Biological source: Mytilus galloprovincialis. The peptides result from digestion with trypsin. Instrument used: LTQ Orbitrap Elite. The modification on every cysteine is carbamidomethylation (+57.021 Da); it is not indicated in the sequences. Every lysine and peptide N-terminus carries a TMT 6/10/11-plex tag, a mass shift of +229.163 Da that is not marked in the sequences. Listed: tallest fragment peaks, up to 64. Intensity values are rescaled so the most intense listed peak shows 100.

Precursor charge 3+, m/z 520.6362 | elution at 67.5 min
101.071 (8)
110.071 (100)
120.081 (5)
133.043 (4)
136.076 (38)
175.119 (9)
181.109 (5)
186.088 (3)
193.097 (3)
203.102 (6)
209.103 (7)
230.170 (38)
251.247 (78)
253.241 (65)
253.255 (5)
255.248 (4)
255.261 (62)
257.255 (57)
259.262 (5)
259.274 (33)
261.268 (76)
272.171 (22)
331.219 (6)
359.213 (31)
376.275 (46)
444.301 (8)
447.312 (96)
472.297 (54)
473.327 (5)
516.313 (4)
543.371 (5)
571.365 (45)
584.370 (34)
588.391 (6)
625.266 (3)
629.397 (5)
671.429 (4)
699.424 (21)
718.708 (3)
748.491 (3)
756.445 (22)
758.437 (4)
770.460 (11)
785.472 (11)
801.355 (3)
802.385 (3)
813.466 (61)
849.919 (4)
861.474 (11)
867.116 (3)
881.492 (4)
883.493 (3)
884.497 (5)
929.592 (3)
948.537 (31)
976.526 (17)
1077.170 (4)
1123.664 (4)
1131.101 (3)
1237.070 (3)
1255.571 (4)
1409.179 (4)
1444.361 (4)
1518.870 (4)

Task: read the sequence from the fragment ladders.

The neutral mass is 1558.887 Da for the 3+ precursor at m/z 520.6362.

y ions in order from the C-terminus, measured from water plus a proton (19.018):
y1 376.275: +357.257 = K(+229.16)
y2 447.312: +71.037 = A
y3 584.370: +137.058 = H
y 861.474: +277.104 = a gap consistent with N + Y
The last y ion falls 698.42 short of MH+, which corresponds to a stretch that the mass alone does not identify

Reading the b ions from the N-terminus, with a proton (1.007) as the start:
b1 359.213: +358.206 = E with the terminal +229.16
b2 472.297: +113.084 = L/I
b3 571.365: +99.068 = V
b4 699.424: +128.059 = Q
b5 756.445: +57.021 = G
b6 813.466: +57.021 = G
b7 976.526: +163.060 = Y
Final b -> MH+ less water: 565.36 = a stretch that the mass alone does not identify

ELVQGGYHAK is the matched peptide, and its calculated mass is 1558.887 Da. The ladders do not distinguish L from I.

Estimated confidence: confident
Fragment ions:
101.07,imm. Q
110.07,imm. H
136.08,imm. Y
181.11,int HA-CO
186.09,int QG
209.10,int HA
230.17,cleaved tag
331.22,a1
359.21,b1
376.28,y1
444.30,a2
447.31,y2
472.30,b2
543.37,a3
571.37,b3
584.37,y3
671.43,a4
699.42,b4
756.45,b5
785.47,a6
813.47,b6
861.47,y6
948.54,a7
976.53,b7